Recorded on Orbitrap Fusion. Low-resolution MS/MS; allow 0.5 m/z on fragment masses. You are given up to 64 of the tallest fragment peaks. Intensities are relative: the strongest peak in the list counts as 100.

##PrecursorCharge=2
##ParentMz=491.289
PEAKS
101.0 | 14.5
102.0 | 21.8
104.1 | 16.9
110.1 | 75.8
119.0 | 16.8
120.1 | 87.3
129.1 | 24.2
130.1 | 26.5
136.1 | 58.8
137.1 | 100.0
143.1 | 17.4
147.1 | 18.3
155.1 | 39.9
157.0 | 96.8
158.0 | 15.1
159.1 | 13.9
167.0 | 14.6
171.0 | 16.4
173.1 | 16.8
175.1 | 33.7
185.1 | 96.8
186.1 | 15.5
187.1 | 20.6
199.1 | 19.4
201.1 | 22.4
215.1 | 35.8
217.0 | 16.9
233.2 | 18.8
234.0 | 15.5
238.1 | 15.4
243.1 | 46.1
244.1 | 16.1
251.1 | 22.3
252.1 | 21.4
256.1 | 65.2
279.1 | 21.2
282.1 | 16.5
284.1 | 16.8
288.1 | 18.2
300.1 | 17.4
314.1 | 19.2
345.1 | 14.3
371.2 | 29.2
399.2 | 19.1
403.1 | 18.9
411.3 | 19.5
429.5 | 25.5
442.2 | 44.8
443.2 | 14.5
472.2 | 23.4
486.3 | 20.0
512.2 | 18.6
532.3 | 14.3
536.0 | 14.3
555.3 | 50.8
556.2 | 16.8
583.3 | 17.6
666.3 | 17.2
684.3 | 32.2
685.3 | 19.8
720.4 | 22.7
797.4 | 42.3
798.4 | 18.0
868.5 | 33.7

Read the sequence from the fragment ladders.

The precursor at m/z 491.289 with charge 2+ has a neutral mass of 980.563 Da.

The y series goes from the C-terminus, and its starting value is water plus a proton (19.018):
y ion 155.1: +136.1 = a stretch that the mass alone does not identify
y ion 256.1: +101.0 = T
y ion 371.2: +115.1 = D
y ion 442.2: +71.0 = A
y ion 555.3: +113.1 = L/I
y ion 684.3: +129.0 = E
y ion 797.4: +113.1 = L/I
y ion 868.5: +71.1 = A
Delta (MH+ - last y): 113.1 = L/I

These singly charged ions give only part of the sequence: LALELADT[136.1 Da]. Leu and Ile weigh the same, so both are written L.

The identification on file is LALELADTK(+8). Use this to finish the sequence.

136.1 Da is K(+8), whose residues add up to 136.109.
Calculated mass 980.563 Da; observed 980.563 Da.

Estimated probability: 0.99
Annotated peaks:
ion	m/z
y1-H2O	137.1
y1	155.1
a2	157.0
b2-H2O	167.0
b2	185.1
y2-H2O	238.1
y2	256.1
y3	371.2
y7++ or a4	399.2
y4	442.2
y4 isotope	443.2
y5	555.3
y5 isotope	556.2
y6-H2O	666.3
y6	684.3
y7	797.4
y7 isotope	798.4
y8	868.5